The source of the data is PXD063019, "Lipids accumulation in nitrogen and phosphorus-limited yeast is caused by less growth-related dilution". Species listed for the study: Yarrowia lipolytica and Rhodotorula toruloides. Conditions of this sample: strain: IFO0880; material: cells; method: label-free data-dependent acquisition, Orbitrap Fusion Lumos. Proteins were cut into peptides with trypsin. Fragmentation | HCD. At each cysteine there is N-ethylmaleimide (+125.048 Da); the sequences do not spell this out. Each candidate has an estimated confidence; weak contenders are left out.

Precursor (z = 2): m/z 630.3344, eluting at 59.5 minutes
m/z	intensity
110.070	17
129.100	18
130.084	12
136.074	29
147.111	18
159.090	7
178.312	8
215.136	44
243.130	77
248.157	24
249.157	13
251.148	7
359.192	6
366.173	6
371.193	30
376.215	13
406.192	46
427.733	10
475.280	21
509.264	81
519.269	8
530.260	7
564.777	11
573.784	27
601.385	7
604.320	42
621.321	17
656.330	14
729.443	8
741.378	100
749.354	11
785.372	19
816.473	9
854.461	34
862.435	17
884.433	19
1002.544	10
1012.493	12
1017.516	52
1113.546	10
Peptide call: LEYLHEVQTK (99%)
Modified residues: none
Elemental formula: C57H90N14O18
Precursor error: -1.2 ppm
Matched intensity: 89%
Backbone bonds with an ion: 9 of 9
Measured neutral mass: 1258.654 Da
Residues the ladder does not order: none
Explained peaks: 147.111 = y1 | 248.157 = y2 | 376.215 = y3 | 475.280 = y4 | 604.320 = y5 | 741.378 = y6 | 371.193 = y6^2 | 854.461 = y7 | 427.733 = y7^2 | 1017.516 = y8 | 509.264 = y8^2 | 573.784 = y9^2 | 243.130 = b2 | 406.192 = b3 | 519.269 = b4 | 656.330 = b5 | 785.372 = b6 | 884.433 = b7 | 1012.493 = b8 | 1113.546 = b9 | 129.100 = y1-18 | 130.084 = y1-17 | 359.192 = y3-17 | 564.777 = y9-18^2 | 215.136 = a2 | 621.321 = p-18^2 | 251.148 = LH internal | 366.173 = HEV internal | 110.070 = Imm-H | 136.074 = Imm-Y